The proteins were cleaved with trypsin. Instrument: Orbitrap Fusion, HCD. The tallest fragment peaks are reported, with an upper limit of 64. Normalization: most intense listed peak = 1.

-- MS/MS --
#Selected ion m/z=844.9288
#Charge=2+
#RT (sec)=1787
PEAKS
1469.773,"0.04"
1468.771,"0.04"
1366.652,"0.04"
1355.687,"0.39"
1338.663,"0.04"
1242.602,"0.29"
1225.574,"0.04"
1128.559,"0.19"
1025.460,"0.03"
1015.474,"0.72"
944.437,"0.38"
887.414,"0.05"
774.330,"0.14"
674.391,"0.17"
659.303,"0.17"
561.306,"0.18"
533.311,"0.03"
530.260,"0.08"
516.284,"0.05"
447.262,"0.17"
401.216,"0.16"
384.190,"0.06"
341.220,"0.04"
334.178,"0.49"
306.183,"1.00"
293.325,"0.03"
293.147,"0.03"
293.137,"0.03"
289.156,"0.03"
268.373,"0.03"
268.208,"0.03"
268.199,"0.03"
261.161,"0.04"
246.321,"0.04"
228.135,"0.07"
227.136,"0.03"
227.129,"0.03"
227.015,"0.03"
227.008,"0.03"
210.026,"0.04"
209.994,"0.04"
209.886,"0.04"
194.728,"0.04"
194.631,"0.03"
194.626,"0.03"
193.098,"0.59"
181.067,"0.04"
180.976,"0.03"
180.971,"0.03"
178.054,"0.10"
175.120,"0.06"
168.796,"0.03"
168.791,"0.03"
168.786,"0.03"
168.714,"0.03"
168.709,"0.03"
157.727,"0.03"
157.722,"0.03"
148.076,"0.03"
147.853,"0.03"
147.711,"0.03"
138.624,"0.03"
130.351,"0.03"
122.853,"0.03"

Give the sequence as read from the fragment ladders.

From precursor m/z 844.9288 and charge 2+, the neutral mass comes to 1687.843 Da.

For the y series, read from the C-terminus and start from water plus a proton (19.018):
y1 175.120: +156.102 = R
y3 401.216: +226.096 = a gap that could be E + P
y4 530.260: +129.044 = E
y5 659.303: +129.043 = E
y6 774.330: +115.027 = D
y7 887.414: +113.084 = L/I
y8 944.437: +57.023 = G
y9 1015.474: +71.037 = A
y10 1128.559: +113.085 = L/I
y11 1242.602: +114.043 = N
y12 1355.687: +113.085 = L/I
y13 1468.771: +113.084 = L/I
End of the y ladder to MH+: 220.08 = Y with the terminal +57.02

b series | from N-terminus | start H+ (1.007):
b ion 334.178: +333.171 = residues left unassigned
b ion 447.262: +113.084 = L/I
b ion 561.306: +114.044 = N
b ion 674.391: +113.085 = L/I

The steps fix (cam)-YLLNLAGLDEE(226.096 Da)R, where a mass stands for residues that they leave open. Leu and Ile weigh the same, so both are written L.

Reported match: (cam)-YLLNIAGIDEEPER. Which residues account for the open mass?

- PE: calculated 226.095, observed 226.096
Calculated mass 1687.842 Da; observed 1687.843 Da.

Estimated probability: 0.90
What each peak is: 175.120 y1 | 401.216 y3 | 530.260 y4 | 659.303 y5 | 774.330 y6 | 887.414 y7 | 944.437 y8 | 1015.474 y9 | 1128.559 y10 | 1242.602 y11 | 1355.687 y12 | 1468.771 y13 | 334.178 b2 | 447.262 b3 | 561.306 b4 | 674.391 b5 | 384.190 y3-NH3 | 1225.574 y11-NH3 | 1338.663 y12-NH3 | 193.098 a1 | 306.183 a2 | 533.311 a4 | 228.135 internal-LN | 341.220 internal-LLN | 1469.773 y13 13C